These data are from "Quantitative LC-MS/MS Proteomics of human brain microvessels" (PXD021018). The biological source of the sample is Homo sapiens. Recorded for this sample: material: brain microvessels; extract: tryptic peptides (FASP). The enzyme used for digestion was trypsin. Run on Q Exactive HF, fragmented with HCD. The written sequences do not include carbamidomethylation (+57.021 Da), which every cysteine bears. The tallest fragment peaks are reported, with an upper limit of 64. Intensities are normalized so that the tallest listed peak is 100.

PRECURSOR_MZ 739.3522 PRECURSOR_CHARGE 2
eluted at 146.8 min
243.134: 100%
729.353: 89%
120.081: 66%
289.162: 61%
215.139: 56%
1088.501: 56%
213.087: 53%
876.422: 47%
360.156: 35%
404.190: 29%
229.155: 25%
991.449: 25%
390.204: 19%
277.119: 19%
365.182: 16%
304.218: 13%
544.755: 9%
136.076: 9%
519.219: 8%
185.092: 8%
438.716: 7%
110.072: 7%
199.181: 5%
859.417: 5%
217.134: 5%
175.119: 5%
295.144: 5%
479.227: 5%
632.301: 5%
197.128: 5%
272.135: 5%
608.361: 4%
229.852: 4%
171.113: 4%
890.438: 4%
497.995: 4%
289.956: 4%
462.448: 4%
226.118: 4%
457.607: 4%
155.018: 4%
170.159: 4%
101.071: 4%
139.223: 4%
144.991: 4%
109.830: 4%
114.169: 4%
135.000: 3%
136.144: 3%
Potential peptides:
- LEFPDFPIDDNR	very high
PTMs: none; Chemical formula: C67H96N16O22; Error: +0.9 ppm; Intensity explained: 82%; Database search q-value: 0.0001; Measured neutral mass: 1476.690 Da; Stretches of unproven order: L1-E2
Identified fragments: {"imm F": 120.081, "y1+": 175.119, "int PD-CO": 185.092, "int PD": 213.087, "a2+": 215.139, "b2+": 243.134, "y2-NH3+": 272.135, "int EF": 277.119, "y2+": 289.162, "int FPD": 360.156, "y6++": 365.182, "b3+": 390.204, "y3+": 404.190, "y7++": 438.716, "y4+": 519.219, "y9++": 544.755, "y5+": 632.301, "y6+": 729.353, "y7+": 876.422, "y8+": 991.449, "y9+": 1088.501}